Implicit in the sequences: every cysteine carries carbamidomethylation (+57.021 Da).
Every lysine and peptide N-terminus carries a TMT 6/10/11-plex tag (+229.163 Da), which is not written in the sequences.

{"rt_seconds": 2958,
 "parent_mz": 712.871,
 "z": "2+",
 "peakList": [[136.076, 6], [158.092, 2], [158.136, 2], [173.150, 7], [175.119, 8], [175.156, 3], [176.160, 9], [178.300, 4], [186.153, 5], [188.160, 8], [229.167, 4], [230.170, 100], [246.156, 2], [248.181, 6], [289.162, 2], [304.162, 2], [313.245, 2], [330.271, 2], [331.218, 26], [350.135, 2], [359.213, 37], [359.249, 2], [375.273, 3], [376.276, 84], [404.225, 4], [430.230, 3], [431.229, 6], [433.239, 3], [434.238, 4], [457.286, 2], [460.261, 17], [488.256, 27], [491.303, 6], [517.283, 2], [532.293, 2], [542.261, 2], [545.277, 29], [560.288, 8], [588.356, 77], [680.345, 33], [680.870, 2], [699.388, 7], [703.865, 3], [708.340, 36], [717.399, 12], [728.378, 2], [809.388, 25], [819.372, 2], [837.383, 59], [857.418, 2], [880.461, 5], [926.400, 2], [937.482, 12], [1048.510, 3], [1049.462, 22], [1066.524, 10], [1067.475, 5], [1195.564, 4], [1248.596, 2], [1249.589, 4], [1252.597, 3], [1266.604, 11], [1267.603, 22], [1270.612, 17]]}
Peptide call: EEGYEPDK [99%]
Calculated mass: 1423.7237 Da
Share of listed intensity explained: 78%
Bonds covered: 7 of 7
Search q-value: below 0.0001
Species: Mus musculus
Residues whose order the peaks leave open: none
Explained peaks: y1 (376.276), y2 (491.303), y3 (588.356), y4 (717.399), y5 (880.461), y6 (937.482), y7 (1066.524), b1 (359.213), b2 (488.256), b3 (545.277), b4 (708.340), b5 (837.383), b7 (1049.462), y1-NH3 (359.249), y4-H2O (699.388), y7-H2O (1048.510), b5-H2O (819.372), a1 (331.218), a2 (460.261), a3 (517.283), a4 (680.345), a5 (809.388), precursor-H2O++ (703.865), EGY internal (350.135), imm(Y) (136.076), intact tag (230.170)

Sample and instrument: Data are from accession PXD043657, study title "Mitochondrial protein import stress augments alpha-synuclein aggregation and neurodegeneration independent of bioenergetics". Taxonomy: Mus musculus. Cleavage enzyme: trypsin. MS/MS acquired on Orbitrap Fusion Lumos.